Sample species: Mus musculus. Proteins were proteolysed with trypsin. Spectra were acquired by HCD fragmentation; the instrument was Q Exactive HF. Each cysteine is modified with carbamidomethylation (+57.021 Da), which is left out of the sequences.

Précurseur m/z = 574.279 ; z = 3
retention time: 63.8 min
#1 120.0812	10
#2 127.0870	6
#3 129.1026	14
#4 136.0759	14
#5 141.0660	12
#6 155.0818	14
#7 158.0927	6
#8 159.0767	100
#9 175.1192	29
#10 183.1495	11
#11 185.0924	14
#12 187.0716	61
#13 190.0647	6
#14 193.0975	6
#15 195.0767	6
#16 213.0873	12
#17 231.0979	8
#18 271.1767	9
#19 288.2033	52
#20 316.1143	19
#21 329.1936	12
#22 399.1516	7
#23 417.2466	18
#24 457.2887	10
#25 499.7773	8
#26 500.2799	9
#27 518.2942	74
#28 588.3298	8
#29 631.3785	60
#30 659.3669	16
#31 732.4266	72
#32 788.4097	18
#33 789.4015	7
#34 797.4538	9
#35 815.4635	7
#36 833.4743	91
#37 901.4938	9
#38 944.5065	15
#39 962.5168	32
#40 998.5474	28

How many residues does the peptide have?
It contains 16 residues.

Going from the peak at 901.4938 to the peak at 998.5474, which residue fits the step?
For a gap of 97.0536, the match is proline (P), with residue mass 97.0528.

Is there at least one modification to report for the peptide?
The answer is no.

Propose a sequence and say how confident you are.
#1 CGPGYSTPLEAMKGPR (prob. 99%)

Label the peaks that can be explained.
y(1) (175.1192), y(9) (998.5474), y(7) (788.4097), y(6) (659.3669), immonium Y (136.0759), y(3) (329.1936), y(4) (457.2887), y(9)^2+ M+1 (500.2799), y(8) (901.4938), y(5) (588.3298), y(9)^2+ (499.7773), y(1)-NH3 (158.0927), a(2) (190.0647)

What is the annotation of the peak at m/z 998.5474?
m/z 998.5474 is labelled y(9), which refers to the last 9 residues (PLEAMKGPR), charge 1+.

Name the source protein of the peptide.
Methanethiol oxidase (Selenbp1, P17563), residues 8 to 23.

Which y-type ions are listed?
y1, y3, y4, y5, y6, y7, y8 and y9.

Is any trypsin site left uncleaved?
Uncut after K13; total 1.